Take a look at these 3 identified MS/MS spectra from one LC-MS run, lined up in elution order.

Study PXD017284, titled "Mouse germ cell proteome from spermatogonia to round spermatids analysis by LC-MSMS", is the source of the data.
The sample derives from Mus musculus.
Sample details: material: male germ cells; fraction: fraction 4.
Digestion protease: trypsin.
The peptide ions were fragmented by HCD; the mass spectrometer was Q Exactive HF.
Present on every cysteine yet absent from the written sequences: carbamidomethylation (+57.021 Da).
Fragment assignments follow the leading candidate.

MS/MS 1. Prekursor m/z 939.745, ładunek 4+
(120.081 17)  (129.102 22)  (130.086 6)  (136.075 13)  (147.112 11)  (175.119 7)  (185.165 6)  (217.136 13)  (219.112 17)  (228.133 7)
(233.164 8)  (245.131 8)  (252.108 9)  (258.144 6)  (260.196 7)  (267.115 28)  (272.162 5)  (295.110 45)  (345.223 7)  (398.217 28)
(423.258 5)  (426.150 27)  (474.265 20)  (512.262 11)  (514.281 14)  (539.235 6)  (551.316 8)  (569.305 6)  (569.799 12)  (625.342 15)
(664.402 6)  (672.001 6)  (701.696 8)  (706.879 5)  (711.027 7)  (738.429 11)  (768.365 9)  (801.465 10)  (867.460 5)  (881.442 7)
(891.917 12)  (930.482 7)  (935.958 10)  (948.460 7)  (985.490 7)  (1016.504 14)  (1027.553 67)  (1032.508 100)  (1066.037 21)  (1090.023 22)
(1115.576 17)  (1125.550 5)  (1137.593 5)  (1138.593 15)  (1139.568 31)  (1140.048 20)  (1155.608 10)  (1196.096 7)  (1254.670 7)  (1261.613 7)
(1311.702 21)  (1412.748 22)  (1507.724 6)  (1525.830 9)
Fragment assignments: y1 +K (147.11), y2 +L (260.20), y3 +Y (423.26), y4 +Q (551.32), y5 +I (664.40), y6 +H (801.47), y8 +PE (1027.55), y8++ (514.28), y9 +Q (1155.61), y10 +V (1254.67), y11 +G (1311.70), y12 +T (1412.75), y12++ (706.88), y13 +I (1525.83), b3 +FLH (398.22), b4 +N (512.26), b5 +L (625.34), b6 +I (738.43), b7 +E (867.46), b9 +EE (1125.55), b17++ (1016.50), b18++ +V (1066.04), b18+++ (711.03), b19++ +V (1115.58), y1-H2O (129.10), y1-NH3 (130.09), y9-H2O (1137.59), y9-NH3 (1138.59), y9-H2O++ (569.31), y9-NH3++ (569.80), a2 (233.16), internal NL (228.13), internal HN (252.11), internal EK (258.14), internal PEHIQY (768.37), F immonium (120.08), Y immonium (136.08)
Peptide call: FLHNLIEEEKEKDSFTAVVITGVQPEHIQYLK isolated at M+1
P(correct): 99%
Chemical formula: C172H268N42O52; Matched intensity: 51%; Backbone bonds with an ion: 20 of 31; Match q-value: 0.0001

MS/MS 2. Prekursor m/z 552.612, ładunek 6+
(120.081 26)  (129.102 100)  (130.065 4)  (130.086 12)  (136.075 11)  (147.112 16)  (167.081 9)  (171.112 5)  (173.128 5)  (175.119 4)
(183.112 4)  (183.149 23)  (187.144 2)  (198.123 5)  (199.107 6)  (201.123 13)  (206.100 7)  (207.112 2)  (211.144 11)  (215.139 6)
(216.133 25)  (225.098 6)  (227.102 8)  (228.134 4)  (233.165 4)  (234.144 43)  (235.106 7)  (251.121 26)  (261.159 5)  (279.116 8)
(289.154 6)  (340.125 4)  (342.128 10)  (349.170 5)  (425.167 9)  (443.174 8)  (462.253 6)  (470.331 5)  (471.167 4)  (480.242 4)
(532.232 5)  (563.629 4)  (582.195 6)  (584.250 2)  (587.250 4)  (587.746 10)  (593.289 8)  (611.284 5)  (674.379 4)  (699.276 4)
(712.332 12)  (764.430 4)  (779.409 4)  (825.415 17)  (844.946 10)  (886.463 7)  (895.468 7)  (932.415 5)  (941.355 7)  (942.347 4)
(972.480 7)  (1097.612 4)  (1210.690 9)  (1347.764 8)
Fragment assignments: y1 +K (147.11), y2 +S (234.14), y3 +D (349.17), y4 +L (462.25), y5 +M (593.29), y8 +DSH (932.42), y9++ +M (532.23), b2 +SK (216.13), y1-H2O (129.10), y1-NH3 (130.09), y10-H2O++ (587.25), y10-NH3++ (587.75), b2-H2O (198.12), b2-NH3 (199.11), internal DSH (340.13), internal PED (342.13), internal PEDT (443.17), internal MDSH (471.17), F immonium (120.08)
Peptide call: SKPLLFRPIMELHPEDTLQMDSHMLDSK isolated at M+2
P(correct): 90%
Chemical formula: C145H234N38O44S3; Matched intensity: 48%; Backbone bonds with an ion: 8 of 27; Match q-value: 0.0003

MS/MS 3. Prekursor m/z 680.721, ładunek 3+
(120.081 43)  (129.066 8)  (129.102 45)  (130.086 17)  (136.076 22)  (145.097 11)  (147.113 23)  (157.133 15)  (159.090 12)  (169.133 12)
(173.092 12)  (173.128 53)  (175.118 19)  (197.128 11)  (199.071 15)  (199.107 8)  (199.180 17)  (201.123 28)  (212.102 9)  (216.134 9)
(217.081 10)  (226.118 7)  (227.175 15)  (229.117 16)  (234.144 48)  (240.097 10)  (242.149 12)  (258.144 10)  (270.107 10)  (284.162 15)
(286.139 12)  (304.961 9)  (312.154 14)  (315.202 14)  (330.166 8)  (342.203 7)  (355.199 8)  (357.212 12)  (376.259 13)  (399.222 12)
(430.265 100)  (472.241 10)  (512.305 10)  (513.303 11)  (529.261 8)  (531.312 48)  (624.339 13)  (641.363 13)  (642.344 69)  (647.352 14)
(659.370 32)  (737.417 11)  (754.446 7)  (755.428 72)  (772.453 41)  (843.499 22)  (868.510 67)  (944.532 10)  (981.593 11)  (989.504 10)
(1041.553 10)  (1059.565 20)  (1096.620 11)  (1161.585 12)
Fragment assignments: y1 +K (147.11), y2 +S (234.14), y4 +PV (430.27), y5 +T (531.31), y6 +Q (659.37), y7 +L (772.45), y8 +A (843.50), y9 +T (944.53), y10 +D (1059.57), b3 +KDL (357.21), b4 +N[Deamidated] (472.24), b5 +G (529.26), b6 +I (642.34), b7 +L (755.43), b8 +L (868.51), b9 +L (981.59), b10 +D (1096.62), y1-H2O (129.10), y1-NH3 (130.09), y3-H2O (315.20), y5-H2O (513.30), y6-H2O (641.36), y7-H2O (754.45), y10-H2O (1041.55), b2-H2O (226.12), b6-H2O (624.34), b7-H2O (737.42), a2 (216.13), internal TA-CO (145.10), internal PV-CO (169.13), internal TA (173.09), internal PV (197.13), internal DT-H2O (199.07), internal TP (199.11), internal IL-CO (199.18), internal DL-CO (201.12), internal DT (217.08), internal IL (227.18), internal DL (229.12), internal LQ (242.15), internal PVS (284.16), internal LN[Deamidated]G (286.14), internal LDT-H2O (312.15), internal LDT (330.17), internal LLD (342.20), internal LN[Deamidated]GI (399.22)
Peptide call: KDLN[Deamidated]GILLLDTALQTPVSK
P(correct): 98%
Chemical formula: C91H158N22O30; Matched intensity: 78%; Backbone bonds with an ion: 15 of 18; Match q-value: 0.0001